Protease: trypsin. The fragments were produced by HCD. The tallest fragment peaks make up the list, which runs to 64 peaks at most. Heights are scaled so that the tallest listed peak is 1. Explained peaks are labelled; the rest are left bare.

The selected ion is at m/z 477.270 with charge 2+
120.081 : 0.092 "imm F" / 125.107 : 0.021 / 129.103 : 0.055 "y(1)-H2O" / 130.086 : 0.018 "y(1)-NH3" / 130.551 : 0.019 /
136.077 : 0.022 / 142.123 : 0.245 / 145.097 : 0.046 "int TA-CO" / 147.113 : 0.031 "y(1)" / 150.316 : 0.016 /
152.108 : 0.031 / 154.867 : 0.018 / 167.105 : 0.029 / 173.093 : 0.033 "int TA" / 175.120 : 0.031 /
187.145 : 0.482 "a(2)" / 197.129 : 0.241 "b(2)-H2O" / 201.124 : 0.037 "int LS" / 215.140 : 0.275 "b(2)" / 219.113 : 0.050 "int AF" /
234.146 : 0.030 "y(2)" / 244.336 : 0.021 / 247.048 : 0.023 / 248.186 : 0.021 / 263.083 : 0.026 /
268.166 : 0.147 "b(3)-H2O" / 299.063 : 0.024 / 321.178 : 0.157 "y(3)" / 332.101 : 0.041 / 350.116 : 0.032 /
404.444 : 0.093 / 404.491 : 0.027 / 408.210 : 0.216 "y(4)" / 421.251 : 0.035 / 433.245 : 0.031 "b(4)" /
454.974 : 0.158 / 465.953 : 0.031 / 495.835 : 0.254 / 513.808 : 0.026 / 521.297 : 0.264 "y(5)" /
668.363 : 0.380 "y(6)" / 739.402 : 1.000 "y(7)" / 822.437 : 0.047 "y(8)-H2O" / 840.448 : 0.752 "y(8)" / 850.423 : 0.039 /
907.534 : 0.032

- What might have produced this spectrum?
  ITAFLSSSK
Probability: 0.99
Not ruled out: none in contention

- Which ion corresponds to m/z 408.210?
  The ion y(4) gives the peak at m/z 408.210; it corresponds to the last 4 residues (SSSK), charge 1+.

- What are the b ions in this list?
  b2 and b4.

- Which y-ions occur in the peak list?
  y1, y2, y3, y4, y5, y6, y7 and y8.

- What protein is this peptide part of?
  Unhealthy ribosome biogenesis protein 2 homolog (URB2, Q14146), residues 1026 to 1034.